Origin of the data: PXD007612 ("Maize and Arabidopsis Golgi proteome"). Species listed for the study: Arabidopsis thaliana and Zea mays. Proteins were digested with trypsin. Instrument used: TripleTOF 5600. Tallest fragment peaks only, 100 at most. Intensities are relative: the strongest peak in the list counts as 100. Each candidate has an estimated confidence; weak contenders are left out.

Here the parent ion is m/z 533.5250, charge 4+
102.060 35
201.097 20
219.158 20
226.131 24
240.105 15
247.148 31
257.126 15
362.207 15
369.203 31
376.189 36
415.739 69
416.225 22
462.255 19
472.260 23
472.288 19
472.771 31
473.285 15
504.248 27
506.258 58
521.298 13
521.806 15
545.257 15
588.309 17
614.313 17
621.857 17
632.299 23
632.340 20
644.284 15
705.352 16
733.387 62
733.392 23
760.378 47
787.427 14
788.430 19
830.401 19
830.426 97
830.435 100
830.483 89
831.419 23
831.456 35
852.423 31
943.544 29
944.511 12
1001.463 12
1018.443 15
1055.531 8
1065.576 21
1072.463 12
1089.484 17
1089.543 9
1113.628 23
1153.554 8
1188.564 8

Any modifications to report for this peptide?
The answer is no.

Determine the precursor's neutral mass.
It is 2130.071 Da, since (m/z − 1.00728) × 4 gives that value.

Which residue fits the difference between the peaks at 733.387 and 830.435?
The residue mass of proline (P) is 97.053, which matches the gap of 97.048.

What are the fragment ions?
- a2, 219.158
- y6^3+, 226.131
- b2, 247.148
- int(QQ), 257.126
- y3, 369.203
- b3, 376.189
- y8^2+, 415.739
- int(PGAVH), 462.255
- y9^2+, 472.260
- b4, 504.248
- y4, 506.258
- y10^2+, 521.806
- y5-NH3, 588.309
- b5-H2O, 614.313
- y12^2+, 621.857
- b5, 632.299
- y7, 733.387
- b6, 760.378
- y8, 830.435
- y9, 943.544
- b8-NH3, 1001.463
- b8, 1018.443
- b9-NH3, 1072.463
- b9, 1089.484
- y11, 1113.628
- b10, 1188.564

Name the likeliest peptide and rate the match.
1) VFEQQQEEAVLPGAVHGHR - 99%

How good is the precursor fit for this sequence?
Theoretical m/z 533.5224; mass error +4.8 ppm.

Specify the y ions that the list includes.
y3, y4, y6, y7, y8, y9, y10, y11 and y12.